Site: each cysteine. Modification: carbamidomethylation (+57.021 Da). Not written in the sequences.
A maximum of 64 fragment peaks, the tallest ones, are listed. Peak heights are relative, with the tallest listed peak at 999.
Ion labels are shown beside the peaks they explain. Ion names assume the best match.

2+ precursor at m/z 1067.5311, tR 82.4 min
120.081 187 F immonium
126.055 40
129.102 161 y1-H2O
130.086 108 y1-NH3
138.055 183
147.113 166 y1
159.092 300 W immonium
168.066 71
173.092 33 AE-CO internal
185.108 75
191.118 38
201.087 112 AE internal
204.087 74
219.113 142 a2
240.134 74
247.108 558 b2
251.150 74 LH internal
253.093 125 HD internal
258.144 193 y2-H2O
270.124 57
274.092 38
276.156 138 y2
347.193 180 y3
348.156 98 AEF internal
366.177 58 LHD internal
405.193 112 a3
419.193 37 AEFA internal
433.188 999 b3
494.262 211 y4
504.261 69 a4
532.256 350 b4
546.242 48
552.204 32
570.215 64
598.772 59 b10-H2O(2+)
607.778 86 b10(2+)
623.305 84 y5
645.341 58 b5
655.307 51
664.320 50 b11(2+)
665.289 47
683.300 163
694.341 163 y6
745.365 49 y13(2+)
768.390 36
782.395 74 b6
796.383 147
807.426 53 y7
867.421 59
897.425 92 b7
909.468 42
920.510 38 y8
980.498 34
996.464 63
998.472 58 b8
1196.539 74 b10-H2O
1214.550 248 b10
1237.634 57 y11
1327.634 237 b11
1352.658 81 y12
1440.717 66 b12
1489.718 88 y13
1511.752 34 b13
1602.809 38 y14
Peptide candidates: {"(+26.02)-YGWVLHDTSELIAEFAEK": "85%", "something else": "15%"}
PTMs: an acetaldehyde adduct on the N-terminus; Mass error: +2.7 ppm; Intensity explained: 81%; Cleavages seen: 15 of 17; Measured neutral mass: 2133.048 Da

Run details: Proteolysis: trypsin. Precursors were fragmented using HCD; instrument: Q Exactive.